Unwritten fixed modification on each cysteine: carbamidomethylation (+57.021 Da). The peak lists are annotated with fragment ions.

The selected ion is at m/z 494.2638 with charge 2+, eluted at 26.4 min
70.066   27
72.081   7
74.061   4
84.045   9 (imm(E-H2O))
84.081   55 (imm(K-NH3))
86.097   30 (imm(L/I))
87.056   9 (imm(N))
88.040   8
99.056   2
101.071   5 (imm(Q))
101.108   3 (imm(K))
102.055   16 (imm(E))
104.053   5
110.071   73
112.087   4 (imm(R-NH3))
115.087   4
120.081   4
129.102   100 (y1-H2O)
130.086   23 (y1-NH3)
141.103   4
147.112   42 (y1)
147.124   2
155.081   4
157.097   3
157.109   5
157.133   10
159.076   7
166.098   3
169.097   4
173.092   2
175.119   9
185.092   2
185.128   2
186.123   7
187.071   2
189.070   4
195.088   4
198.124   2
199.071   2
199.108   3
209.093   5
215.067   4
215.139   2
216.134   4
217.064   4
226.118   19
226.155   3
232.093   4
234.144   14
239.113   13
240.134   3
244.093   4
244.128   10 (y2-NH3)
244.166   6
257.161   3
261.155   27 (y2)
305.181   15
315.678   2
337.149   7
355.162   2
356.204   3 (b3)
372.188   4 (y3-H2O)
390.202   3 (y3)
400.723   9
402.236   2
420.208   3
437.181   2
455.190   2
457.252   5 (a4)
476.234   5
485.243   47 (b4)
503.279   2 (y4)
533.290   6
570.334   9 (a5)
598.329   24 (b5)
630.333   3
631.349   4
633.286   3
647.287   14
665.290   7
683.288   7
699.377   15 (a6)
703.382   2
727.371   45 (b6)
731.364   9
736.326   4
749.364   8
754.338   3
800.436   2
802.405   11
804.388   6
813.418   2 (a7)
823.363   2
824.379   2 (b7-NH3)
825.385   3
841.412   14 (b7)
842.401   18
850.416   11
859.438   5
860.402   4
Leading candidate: RQAEIENK
Assignment confidence: very high, 98%
Mods: none; Elemental formula: C40H70N14O15; Monoisotopic mass: 986.5145 Da; Share of listed intensity explained: 51%; Backbone bonds with an ion: 5 of 7; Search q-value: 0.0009; Precursor neutral mass: 986.513 Da; Residues whose order the peaks leave open: R1-A3

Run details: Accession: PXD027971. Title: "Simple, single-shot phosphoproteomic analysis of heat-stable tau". Species in the dataset: Macaca mulatta and Rattus norvegicus. Sample details: material: dorsolateral prefrontal cortex; time: 19.5 years of age; age group: aged, low tau phosphorylation; extract: heat-stable fraction, total lysate (unenriched). Protease: trypsin. These spectra were measured on Q Exactive.